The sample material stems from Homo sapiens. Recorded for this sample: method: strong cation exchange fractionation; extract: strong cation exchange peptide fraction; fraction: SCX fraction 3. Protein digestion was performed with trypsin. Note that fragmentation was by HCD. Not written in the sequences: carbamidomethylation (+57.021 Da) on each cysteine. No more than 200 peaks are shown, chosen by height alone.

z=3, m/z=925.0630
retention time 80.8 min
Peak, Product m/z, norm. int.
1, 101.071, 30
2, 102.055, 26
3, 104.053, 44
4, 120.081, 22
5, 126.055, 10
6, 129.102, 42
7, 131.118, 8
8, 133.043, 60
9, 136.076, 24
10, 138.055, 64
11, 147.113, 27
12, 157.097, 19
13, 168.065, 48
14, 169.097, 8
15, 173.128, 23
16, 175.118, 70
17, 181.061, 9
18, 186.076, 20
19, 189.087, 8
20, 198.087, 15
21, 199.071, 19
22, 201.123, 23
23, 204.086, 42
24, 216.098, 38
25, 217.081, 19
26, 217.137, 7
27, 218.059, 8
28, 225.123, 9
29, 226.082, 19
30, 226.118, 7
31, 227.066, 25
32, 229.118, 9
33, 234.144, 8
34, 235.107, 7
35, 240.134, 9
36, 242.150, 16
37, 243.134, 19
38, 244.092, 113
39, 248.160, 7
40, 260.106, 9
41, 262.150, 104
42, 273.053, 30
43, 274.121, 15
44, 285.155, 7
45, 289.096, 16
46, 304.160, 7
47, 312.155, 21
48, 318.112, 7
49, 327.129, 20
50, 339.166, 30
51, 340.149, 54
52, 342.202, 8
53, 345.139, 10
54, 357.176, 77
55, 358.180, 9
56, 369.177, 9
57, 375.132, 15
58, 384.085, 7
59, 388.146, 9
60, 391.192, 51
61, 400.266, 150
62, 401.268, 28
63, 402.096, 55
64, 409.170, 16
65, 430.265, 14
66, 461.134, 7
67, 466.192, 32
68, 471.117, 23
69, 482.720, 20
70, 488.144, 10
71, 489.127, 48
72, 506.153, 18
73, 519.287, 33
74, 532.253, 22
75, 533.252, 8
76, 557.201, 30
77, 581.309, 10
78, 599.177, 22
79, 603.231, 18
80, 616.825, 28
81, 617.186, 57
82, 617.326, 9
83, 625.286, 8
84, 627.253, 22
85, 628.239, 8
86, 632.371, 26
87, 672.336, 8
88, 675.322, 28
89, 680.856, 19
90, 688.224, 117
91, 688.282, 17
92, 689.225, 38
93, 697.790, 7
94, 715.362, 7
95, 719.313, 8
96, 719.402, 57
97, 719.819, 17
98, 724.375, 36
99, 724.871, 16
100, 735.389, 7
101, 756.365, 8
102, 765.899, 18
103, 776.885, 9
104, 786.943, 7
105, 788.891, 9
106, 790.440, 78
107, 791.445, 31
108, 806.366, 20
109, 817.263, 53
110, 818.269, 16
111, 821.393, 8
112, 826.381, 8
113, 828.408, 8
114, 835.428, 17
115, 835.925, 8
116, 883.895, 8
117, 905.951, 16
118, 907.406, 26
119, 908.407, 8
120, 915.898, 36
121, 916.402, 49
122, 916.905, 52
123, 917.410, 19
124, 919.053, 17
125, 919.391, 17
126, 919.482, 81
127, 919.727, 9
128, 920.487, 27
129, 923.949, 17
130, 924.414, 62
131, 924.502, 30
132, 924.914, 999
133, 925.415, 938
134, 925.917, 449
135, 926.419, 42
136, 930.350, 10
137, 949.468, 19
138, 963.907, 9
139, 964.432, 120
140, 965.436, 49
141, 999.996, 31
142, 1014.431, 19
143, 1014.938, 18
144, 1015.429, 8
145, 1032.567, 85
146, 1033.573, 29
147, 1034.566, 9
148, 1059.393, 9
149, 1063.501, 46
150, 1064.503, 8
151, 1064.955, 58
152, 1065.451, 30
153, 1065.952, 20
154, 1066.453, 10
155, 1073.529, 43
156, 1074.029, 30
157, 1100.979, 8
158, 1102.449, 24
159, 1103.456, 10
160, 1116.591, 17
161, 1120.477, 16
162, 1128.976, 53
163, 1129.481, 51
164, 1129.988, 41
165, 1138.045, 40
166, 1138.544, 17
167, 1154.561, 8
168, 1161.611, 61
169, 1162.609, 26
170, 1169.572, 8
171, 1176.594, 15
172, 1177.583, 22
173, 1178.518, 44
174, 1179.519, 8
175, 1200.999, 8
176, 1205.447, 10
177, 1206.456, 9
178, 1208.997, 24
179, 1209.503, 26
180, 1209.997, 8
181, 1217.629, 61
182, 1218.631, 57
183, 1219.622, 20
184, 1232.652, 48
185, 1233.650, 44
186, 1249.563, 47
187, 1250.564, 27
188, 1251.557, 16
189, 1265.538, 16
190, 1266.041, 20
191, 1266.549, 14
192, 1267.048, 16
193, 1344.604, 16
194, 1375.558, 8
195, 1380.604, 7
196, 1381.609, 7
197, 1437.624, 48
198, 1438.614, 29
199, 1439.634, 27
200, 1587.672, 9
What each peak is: 175.118: y1 +R; 400.266: y3 +PK; 675.322: y5 +CD; 806.366: y6 +M; 907.406: y7 +T; 964.432: y8 +G; 482.720: y8²⁺; 1063.501: y9 +V; 532.253: y9²⁺; 1178.518: y10 +D; 1249.563: y11 +A; 625.286: y11²⁺; 1380.604: y12 +M; 1437.624: y13 +G; 719.313: y13²⁺; 826.381: y15²⁺ +TL; 883.895: y16²⁺ +D; 963.907: y17²⁺ +C; 1014.431: y18²⁺ +T; 1064.955: y19²⁺ +T; 1128.976: y21²⁺ +GA; 1208.997: y22²⁺ +C; 1265.538: y23²⁺ +L; 244.092: b2 +QD; 357.176: b3 +L; 1120.477: y21-NH3²⁺; 226.082: b2-H2O; 227.066: b2-NH3; 339.166: b3-H2O; 340.149: b3-NH3; 557.201: b5-NH3; 627.253: b6-H2O; 628.239: b6-NH3; 1205.447: b11-H2O; 1375.558: b13-H2O; 101.071: a1; 216.098: a2; 919.053: p-H2O³⁺; 260.106: int. GMA; 289.096: int. CGA; 318.112: int. MAD; 375.132: int. GMAD; 104.053: imm(M); 133.043: imm(C(cam)); 358.180: b3 isotope; 401.268: y3 isotope; 908.407: y7 isotope; 919.391: p-H2O³⁺ isotope; 919.727: p-H2O³⁺ 2nd isotope; 965.436: y8 isotope; 1014.938: y18²⁺ isotope; 1064.503: y9 isotope; 1065.451: y19²⁺ isotope; 1065.952: y19²⁺ 2nd isotope; 1066.453: y19²⁺ 3rd isotope; 1129.481: y21²⁺ isotope; 1129.988: y21²⁺ 2nd isotope; 1179.519: y10 isotope; 1206.456: b11-H2O isotope; 1209.503: y22²⁺ isotope; 1209.997: y22²⁺ 2nd isotope; 1250.564: y11 isotope; 1251.557: y11 2nd isotope; 1266.041: y23²⁺ isotope; 1266.549: y23²⁺ 2nd isotope; 1267.048: y23²⁺ 3rd isotope; 1381.609: y12 isotope
Suggested sequence: QDLCGATTCDTLGMADVGTMCDPKR (confidence 0.99)
Modified residues: only the fixed ones; Monoisotopic mass: 2772.1645 Da; Mass error: +0.9 ppm; Matched intensity: 26%; Backbone bonds with an ion: 19 of 24; Measured neutral mass: 2772.167 Da; Order taken from the database: Q1-D2, G5-A6, T11-L12, C21-D22, P23-K24